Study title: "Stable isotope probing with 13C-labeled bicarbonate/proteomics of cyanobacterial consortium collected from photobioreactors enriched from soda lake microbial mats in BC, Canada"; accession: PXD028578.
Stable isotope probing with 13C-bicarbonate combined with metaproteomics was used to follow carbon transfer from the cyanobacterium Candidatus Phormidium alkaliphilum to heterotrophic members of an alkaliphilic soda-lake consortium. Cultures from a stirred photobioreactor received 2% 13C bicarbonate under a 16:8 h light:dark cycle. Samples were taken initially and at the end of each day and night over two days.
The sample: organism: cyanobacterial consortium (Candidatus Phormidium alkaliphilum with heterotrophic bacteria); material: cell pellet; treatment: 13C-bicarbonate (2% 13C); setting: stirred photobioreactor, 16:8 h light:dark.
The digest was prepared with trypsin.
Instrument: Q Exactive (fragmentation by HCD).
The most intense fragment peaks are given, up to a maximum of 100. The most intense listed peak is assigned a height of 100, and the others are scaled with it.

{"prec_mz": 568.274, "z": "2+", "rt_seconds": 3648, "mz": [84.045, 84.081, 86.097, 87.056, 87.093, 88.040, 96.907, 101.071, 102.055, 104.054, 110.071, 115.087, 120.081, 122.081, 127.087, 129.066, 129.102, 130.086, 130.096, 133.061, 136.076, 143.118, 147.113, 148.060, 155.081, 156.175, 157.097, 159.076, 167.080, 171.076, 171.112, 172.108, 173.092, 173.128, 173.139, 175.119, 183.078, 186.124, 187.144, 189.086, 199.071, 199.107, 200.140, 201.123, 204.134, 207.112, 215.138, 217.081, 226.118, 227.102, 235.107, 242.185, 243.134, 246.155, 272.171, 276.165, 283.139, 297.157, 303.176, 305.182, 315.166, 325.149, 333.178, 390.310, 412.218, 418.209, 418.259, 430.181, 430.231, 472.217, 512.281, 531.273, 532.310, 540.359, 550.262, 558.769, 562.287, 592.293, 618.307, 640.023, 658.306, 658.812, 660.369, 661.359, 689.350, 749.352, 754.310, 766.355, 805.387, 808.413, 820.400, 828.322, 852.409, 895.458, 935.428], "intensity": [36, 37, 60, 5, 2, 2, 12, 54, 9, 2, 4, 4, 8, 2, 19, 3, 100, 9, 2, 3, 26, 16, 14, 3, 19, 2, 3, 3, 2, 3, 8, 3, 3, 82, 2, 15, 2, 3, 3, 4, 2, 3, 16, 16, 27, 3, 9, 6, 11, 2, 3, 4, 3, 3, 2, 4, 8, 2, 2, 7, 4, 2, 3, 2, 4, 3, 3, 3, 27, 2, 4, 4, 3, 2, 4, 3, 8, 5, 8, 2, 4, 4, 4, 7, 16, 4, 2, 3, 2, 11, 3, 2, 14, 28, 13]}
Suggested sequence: SIDC(cam)QNLTGK (prob. 99%)
Modified residues: carbamidomethylation on C4
Molecular formula: C45H78N14O18S
Calculated mass: 1134.5339 Da
Bond coverage: 7 of 9
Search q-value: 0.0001
Neutral mass: 1134.533 Da
Order taken from the database: S1-I2, N6-L7
Assignments:
m/z 147.11: y1 +K
m/z 204.13: y2 +G
m/z 305.18: y3 +T
m/z 532.31: y5 +NL
m/z 660.37: y6 +Q
m/z 820.40: y7 +C(cam)
m/z 935.43: y8 +D
m/z 201.12: b2 +SI
m/z 129.10: y1-H2O
m/z 130.09: y1-NH3
m/z 186.12: y2-H2O
m/z 173.13: a2
m/z 84.05: immonium Q-NH3
m/z 84.08: immonium K-NH3
m/z 86.10: immonium L/I
m/z 87.06: immonium N
m/z 88.04: immonium D
m/z 101.07: immonium Q